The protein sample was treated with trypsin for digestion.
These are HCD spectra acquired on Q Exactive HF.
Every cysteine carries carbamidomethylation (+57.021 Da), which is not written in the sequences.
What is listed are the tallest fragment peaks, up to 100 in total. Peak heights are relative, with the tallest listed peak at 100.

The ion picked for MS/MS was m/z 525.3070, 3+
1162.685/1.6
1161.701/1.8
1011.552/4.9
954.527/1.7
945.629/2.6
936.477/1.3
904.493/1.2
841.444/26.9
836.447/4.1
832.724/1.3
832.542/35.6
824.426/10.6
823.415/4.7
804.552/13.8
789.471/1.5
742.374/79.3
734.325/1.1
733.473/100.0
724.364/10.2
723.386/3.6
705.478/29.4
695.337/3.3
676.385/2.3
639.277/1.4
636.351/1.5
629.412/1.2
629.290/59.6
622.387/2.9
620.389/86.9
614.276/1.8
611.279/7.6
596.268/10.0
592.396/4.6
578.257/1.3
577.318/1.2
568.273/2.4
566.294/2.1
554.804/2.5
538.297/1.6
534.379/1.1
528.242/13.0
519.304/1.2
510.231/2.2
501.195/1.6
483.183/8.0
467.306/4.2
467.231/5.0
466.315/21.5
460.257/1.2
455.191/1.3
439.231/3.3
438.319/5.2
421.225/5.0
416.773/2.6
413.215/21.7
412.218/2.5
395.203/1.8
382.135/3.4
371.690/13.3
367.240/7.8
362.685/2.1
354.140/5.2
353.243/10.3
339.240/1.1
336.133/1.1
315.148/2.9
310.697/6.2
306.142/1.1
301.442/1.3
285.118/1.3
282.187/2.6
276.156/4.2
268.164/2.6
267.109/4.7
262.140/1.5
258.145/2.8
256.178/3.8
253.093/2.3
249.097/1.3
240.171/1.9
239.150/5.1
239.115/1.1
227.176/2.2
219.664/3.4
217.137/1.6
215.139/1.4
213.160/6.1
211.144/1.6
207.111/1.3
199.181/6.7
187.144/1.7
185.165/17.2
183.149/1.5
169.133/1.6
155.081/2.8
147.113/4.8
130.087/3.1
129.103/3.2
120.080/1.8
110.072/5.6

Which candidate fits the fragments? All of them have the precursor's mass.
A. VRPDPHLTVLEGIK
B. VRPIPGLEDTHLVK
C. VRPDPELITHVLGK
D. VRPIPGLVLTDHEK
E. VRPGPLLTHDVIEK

D
In terms of matched b and y ions, the counts are 2 for A, 13 for B, 2 for C, 25 for D and 10 for E.

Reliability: confident
Annotation: {"110.07": "imm(H)", "120.08": "b(2)-NH3++", "129.10": "y(1)-H2O", "130.09": "y(1)-NH3", "147.11": "y(1)", "155.08": "int(PG)", "183.15": "int(PI-CO)", "185.17": "int(LV-CO)", "187.14": "int(LT-CO)", "207.11": "y(3)++", "211.14": "int(PI)", "213.16": "int(LV)", "215.14": "int(LT)", "239.12": "int(HE-CO)", "239.15": "b(2)-NH3", "249.10": "int(HE-H2O)", "253.09": "int(DH)", "256.18": "b(2)", "258.15": "y(2)-H2O", "267.11": "int(HE)", "268.16": "int(IPG)", "276.16": "y(2)", "282.19": "b(5)++", "306.14": "y(5)-H2O++", "310.70": "b(6)++", "315.15": "y(5)++", "336.13": "int(TDH-H2O)", "354.14": "int(TDH)", "362.69": "y(6)-H2O++", "367.24": "b(7)++", "371.69": "y(6)++", "382.14": "int(DHE)", "395.20": "y(3)-H2O", "412.22": "y(7)-H2O++", "413.22": "y(3)", "416.77": "b(8)++", "421.23": "y(7)++", "438.32": "a(4)", "466.32": "b(4)", "483.18": "int(TDHE)", "510.23": "y(4)-H2O", "519.30": "precursor-H2O+++", "528.24": "y(4)", "554.80": "y(10)++", "592.40": "a(6)", "611.28": "y(5)-H2O", "620.39": "b(6)", "629.29": "y(5)", "705.48": "a(7)", "724.36": "y(6)-H2O", "733.47": "b(7)", "742.37": "y(6)", "804.55": "a(8)", "832.54": "b(8)", "841.44": "y(7)", "945.63": "b(9)", "954.53": "y(8)", "1011.55": "y(9)", "1161.70": "b(11)"}